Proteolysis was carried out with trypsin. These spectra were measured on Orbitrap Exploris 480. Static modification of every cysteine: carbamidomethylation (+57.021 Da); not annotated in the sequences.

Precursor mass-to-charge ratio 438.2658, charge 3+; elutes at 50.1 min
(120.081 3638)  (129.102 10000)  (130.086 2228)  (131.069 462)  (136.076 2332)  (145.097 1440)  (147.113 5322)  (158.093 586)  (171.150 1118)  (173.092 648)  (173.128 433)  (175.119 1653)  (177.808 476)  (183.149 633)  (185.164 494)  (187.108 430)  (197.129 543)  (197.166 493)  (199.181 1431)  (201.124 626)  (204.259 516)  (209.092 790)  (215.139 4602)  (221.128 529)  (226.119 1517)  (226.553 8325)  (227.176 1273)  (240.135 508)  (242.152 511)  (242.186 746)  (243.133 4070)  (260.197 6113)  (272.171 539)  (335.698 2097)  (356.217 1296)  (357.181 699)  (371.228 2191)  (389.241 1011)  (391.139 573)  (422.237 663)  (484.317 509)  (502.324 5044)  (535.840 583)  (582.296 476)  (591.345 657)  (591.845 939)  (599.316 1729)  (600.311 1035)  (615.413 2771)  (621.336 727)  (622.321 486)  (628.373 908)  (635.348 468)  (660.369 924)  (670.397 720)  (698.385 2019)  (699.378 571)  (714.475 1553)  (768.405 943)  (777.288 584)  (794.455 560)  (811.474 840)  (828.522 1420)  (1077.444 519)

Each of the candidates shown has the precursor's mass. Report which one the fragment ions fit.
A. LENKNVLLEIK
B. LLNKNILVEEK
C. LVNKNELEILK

Final answer: A, LENKNVLLEIK. Totals of matched b and y ions: 13 for A, 2 for B and 6 for C.

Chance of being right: 0.99
Labelled peaks:
ion	m/z
y1	147.113
y2	260.197
y3	389.241
y4	502.324
y5	615.413
y6	714.475
y7	828.522
y9++	535.840
b2	243.133
b3	357.181
b5	599.316
b6	698.385
b7	811.474
y1-H2O	129.102
y1-NH3	130.086
y2-H2O	242.186
y3-H2O	371.228
y4-H2O	484.317
y10-H2O++	591.345
y10-NH3++	591.845
b5-NH3	582.296
b7-NH3	794.455
a2	215.139
internal-LL-CO	199.181
internal-LL	227.176
internal-LLE	356.217